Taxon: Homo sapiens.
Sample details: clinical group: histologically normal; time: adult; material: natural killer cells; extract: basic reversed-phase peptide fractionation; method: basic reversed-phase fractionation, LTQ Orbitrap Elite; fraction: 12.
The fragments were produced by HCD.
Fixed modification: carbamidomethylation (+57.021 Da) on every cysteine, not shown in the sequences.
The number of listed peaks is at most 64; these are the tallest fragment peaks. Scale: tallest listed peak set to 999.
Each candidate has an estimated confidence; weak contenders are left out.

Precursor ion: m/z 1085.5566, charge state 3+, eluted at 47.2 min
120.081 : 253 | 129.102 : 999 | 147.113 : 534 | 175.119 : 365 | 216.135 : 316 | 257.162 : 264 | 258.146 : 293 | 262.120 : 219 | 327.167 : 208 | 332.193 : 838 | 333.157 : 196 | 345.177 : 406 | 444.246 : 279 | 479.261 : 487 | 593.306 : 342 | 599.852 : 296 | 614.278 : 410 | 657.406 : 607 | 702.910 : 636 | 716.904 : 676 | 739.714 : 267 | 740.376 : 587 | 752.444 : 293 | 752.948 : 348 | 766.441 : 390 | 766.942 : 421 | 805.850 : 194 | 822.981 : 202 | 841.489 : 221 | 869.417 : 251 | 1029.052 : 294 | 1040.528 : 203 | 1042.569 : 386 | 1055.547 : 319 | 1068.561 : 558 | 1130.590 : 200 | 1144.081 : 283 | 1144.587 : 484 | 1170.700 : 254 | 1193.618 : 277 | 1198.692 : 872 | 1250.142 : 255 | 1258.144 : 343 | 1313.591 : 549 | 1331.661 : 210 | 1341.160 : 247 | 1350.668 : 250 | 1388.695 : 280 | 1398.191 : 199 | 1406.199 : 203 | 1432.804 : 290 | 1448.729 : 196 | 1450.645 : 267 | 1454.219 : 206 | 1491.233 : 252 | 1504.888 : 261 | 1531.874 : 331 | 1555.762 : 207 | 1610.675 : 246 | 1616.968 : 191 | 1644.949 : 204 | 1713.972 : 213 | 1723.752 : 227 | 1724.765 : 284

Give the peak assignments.
129.102 -> y1-H2O, 1198.692 -> b11, 332.193 -> y3, 716.904 -> b13^2+, 740.376 -> y6, 1313.591 -> y11, 147.113 -> y1, 479.261 -> y4, 1144.587 -> b20^2+ isotope, 766.942 -> b14^2+ isotope, 345.177 -> b3, 766.441 -> b14^2+, 1258.144 -> b22^2+, 593.306 -> y5, 1531.874 -> b14, 216.135 -> b2, 599.852 -> b11^2+, 258.146 -> y2-NH3, 1432.804 -> b13, 1724.765 -> y14 isotope, 1144.081 -> b20^2+, 1388.695 -> b24^2+, 444.246 -> b4, 1193.618 -> b21^2+, 1450.645 -> y12, 257.162 -> y2-H2O, 1170.700 -> a11, 120.081 -> Imm-F, 869.417 -> y7, 1341.160 -> y23-NH3^2+, 1610.675 -> y13, 1723.752 -> y14, 841.489 -> b8, 262.120 -> internal FN, 1331.661 -> b23^2+, 327.167 -> b3-H2O, 1644.949 -> b15, 1406.199 -> y24^2+, 822.981 -> b15^2+, 333.157 -> internal FGQ, 805.850 -> y13^2+, 1616.968 -> a15

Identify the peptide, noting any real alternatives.
1. SKEVLAGRPLFPHVLCHNCAVEFNFGQK (99%)